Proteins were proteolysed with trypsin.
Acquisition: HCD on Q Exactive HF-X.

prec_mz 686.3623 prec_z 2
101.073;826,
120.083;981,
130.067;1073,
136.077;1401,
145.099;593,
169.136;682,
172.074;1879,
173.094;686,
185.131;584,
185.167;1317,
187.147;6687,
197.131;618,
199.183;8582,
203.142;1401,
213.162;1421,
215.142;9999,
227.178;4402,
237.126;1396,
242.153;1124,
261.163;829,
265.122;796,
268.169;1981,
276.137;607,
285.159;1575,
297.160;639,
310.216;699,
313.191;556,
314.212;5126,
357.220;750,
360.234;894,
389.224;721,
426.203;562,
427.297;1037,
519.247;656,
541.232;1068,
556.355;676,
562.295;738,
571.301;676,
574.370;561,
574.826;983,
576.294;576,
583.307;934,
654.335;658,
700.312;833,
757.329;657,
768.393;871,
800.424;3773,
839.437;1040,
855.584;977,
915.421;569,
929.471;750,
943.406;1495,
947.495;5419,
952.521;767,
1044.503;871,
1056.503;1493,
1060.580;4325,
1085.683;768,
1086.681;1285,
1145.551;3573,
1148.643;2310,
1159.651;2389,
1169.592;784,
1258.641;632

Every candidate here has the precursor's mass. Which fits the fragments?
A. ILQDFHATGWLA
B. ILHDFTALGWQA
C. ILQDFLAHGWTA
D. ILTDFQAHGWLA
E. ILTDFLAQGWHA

D
Ion matches (b and y): 6 for A, 3 for B, 3 for C, 9 for D and 5 for E.

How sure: highly likely
Ions assigned:
- y2, 203.142
- y3, 389.224
- y5, 583.307
- y8, 929.471
- y9, 1044.503
- y10, 1145.551
- y11, 1258.641
- b2, 227.178
- b10, 1169.592
- y2-H2O, 185.131
- b3-H2O, 310.216
- b10-H2O^2, 576.294
- a2, 199.183
- immonium Q, 101.073
- immonium F, 120.083
Probably co-isolated: ATLALQFYPVLAGSAYKDK/3 at m/z 686.05, with b2 173.094, b4 357.220, y7 768.393, y8 839.437, y9 952.521, y11 1148.643